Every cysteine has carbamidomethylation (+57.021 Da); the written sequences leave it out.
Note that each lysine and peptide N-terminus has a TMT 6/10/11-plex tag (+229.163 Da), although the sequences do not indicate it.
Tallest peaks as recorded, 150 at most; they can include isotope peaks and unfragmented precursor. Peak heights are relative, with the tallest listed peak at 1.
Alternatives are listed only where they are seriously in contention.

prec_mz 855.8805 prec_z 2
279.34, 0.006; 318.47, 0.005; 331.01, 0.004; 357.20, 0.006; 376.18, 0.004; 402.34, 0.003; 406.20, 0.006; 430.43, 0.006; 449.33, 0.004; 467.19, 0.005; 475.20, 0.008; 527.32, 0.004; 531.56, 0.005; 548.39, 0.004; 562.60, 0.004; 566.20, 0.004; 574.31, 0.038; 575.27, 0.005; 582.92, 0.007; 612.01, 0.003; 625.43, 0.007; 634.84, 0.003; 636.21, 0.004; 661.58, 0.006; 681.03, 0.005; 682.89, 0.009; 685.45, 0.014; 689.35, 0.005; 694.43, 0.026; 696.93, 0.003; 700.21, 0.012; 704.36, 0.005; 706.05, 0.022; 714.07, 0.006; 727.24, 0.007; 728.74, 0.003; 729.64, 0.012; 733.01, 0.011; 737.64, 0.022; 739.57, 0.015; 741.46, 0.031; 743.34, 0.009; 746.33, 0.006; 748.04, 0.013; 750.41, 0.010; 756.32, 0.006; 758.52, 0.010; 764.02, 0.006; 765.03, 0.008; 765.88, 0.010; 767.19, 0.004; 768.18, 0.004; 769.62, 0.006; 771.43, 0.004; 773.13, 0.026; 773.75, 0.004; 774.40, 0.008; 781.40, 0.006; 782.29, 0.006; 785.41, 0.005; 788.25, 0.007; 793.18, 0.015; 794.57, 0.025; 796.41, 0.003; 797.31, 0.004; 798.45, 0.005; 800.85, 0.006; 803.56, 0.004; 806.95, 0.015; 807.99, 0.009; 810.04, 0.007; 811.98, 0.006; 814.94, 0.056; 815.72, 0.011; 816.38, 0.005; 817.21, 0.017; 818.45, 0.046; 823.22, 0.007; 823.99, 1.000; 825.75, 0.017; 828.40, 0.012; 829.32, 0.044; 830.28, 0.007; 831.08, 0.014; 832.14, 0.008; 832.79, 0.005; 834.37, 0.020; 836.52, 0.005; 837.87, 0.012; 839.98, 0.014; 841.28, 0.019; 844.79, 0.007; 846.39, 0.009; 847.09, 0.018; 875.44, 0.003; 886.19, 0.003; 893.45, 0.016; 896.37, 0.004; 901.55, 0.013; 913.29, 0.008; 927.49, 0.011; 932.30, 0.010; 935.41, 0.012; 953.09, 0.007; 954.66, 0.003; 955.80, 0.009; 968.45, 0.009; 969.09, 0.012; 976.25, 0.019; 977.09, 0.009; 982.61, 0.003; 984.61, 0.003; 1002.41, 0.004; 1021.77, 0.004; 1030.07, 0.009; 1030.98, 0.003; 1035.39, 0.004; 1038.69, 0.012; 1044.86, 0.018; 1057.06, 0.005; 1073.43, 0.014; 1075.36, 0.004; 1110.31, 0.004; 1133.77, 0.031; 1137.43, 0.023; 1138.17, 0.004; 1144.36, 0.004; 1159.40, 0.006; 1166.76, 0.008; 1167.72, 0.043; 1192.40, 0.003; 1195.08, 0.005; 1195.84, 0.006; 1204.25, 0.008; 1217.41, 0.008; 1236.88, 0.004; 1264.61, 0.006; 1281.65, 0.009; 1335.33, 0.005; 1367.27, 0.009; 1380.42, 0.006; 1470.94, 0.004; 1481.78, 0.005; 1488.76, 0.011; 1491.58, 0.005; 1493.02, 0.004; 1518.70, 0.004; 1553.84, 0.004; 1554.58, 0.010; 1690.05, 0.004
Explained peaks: 574.31 [y_5] | 818.45 [b_5] | 1137.43 [b_8 +M[Oxidation]GD] | 575.27 [y_5 13C]
Leading candidate: TVCVEM[Oxidation]GDVESAF and a sodium ion in place of a proton (+21.982 Da), position not fixed by the fragments
Confidence in the match: 40%
Precursor neutral mass: 1709.746 Da

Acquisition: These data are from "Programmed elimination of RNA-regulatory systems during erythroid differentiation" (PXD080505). Organisms in this study: Homo sapiens and Mus musculus. The sample: material: sorted blood reticulocytes; method: TMT multiplexed, SPS-MS3 with FAIMS; fraction: BPRP fraction 09. Proteins were cut into peptides with trypsin. The data were collected using CID fragmentation. Fragment m/z values are accurate only to about 0.5.